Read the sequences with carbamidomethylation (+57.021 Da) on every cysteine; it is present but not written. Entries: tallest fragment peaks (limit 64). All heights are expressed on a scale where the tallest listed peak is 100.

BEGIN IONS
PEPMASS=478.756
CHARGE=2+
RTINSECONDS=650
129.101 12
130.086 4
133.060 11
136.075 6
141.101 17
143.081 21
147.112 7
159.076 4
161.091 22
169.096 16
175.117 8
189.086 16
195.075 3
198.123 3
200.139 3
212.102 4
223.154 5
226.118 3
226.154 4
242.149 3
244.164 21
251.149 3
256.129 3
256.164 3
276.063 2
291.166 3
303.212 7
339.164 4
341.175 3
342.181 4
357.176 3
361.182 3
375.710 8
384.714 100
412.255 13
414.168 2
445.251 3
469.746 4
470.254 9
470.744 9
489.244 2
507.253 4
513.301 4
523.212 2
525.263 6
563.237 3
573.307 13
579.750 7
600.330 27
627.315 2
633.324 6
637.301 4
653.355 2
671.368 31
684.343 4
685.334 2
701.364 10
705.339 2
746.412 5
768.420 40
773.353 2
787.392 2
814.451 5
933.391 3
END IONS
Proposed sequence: STPASTPAPK, almost certain
PTMs: none | Molecular formula: C41H69N11O15 | Bonds covered: 7 of 9 | From protein: Nucleosome-remodeling factor subunit NURF301-like (nurf-1, Q6BER5) | Protein's organism: Caenorhabditis elegans | Precursor neutral mass: 955.497 Da | Residues the ladder does not order: S1-T2, P7-A8
Interpreted peaks:
147.112  y1 +K
244.164  y2 +P
412.255  y4 +PA
513.301  y5 +T
600.330  y6 +S
671.368  y7 +A
768.420  y8 +P
384.714  y8(2+)
189.086  b2 +ST
357.176  b4 +PA
129.101  y1-H2O
130.086  y1-NH3
226.154  y2-H2O
653.355  y7-H2O
375.710  y8-H2O(2+)
339.164  b4-H2O
161.091  a2
469.746  parent-H2O(2+)
141.101  int PA-CO
159.076  int AS
169.096  int PA
256.129  int PAS
525.263  int PASTPA

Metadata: In terms of species, the sample is from Caenorhabditis elegans. Sample conditions: material: embryos; treatment: heat stress (26 °C); extract: GFP-Trap immunoprecipitation. The digestion used trypsin. Acquisition details: instrument Orbitrap Exploris 480, fragmentation HCD.